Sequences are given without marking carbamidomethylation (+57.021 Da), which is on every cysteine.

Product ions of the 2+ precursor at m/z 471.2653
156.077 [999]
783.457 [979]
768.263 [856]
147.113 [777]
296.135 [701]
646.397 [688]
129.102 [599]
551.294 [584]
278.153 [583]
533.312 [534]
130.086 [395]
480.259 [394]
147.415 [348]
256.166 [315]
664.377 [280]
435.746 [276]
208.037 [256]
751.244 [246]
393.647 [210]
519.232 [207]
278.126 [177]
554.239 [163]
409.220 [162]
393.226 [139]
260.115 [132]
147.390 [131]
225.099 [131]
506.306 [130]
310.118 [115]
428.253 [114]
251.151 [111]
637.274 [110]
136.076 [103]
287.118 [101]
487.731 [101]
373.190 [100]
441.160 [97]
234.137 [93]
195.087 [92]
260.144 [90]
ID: ASHIAAIMK
Confidence: confident
Explained intensity: 63% | Neutral mass: 940.516 Da | Residues whose order the peaks leave open: none
Assigned peaks:
147.113	y1
278.153	y2
533.312	y5
646.397	y6
783.457	y7
435.746	y8^2+
296.135	b3
409.220	b4
480.259	b5
551.294	b6
664.377	b7
129.102	y1-H2O
130.086	y1-NH3
260.144	y2-H2O
278.126	b3-H2O
225.099	internal SH
251.151	internal HI
256.166	internal IAA
393.226	internal HIAA

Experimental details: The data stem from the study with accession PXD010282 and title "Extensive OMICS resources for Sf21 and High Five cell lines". The study covers Spodoptera frugiperda and Trichoplusia ni. Sample details: strain: High Five; material: cells; extract: tryptic peptides, high pH reversed-phase prefractionated; method: MaxQuant Andromeda peak list, HCD FTMS. For digestion, trypsin was used. Note that fragments of known charge are reported as if singly charged.